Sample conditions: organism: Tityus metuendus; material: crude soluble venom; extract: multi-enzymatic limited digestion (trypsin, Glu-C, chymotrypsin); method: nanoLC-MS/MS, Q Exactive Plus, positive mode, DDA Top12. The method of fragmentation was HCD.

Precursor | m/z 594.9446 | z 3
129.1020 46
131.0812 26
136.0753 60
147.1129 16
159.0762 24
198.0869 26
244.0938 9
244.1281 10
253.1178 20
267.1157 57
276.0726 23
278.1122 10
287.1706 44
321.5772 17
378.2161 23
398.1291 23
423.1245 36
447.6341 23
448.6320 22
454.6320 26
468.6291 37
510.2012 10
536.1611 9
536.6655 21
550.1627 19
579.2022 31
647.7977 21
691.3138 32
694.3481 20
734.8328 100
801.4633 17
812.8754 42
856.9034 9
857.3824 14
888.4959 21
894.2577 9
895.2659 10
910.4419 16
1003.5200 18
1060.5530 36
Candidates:
1. ASGVSSCMGDSGGPLVCKK (firm, 99%)
Modifications: none
Molecular formula: C71H123N21O26S3
Explained intensity: 49%
Precursor neutral mass: 1781.812 Da
Order taken from the database: A1-S2, G3-V4, C7-M8, G12-V16, C17-K18
Peak identities: y1 = 147.1129, y3 = 378.2161, y8 = 801.4633, y9 = 888.4959, y10 = 1003.5200, y11 = 1060.5530, y13++ = 647.7977, y14++ = 691.3138, y15++ = 734.8328, y17++ = 812.8754, b2 = 159.0762, y1-H2O = 129.1020, y5-NH3++ = 287.1706, b3-H2O = 198.0869, a2 = 131.0812, int. SGV = 244.1281